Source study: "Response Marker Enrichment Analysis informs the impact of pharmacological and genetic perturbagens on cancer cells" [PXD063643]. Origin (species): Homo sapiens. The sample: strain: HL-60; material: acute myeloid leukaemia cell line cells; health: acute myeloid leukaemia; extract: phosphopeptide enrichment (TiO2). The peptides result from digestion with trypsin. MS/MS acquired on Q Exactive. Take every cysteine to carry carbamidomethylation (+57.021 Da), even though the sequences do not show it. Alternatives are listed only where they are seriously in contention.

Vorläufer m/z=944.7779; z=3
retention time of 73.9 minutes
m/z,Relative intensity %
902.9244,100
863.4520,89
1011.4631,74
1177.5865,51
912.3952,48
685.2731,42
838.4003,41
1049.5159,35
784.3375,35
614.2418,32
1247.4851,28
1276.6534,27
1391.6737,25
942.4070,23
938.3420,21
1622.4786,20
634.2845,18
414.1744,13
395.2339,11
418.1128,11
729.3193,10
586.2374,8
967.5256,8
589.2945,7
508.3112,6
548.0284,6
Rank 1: [Acetyl]-AHS[Phospho]PVQSGLPGM[Oxidation]QNLKADPEELFTK
ID confidence: fairly high
Alternatives: n/a
Modified residues: acetylation on the N-terminus, phosphorylation on S3 and oxidation on M12
Mass error: -2.9 ppm
Cleavages seen: 7 of 24
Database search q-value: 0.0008
Protein: Isoform A of Serine/threonine-protein kinase 24 (STK24, Q9Y6E0-2)
Residues: 2-26
Neutral mass: 2831.312 Da
Stretches of unproven order: A1-S3, P4-V5, Q6-L15, A17-D18, P19-E21, F23-K25
Matched peaks:
ion	m/z
y3	395.2339
b3	418.1128
y4	508.3112
a5	586.2374
b5	614.2418
y7	863.4520
y9	1049.5159
y10	1177.5865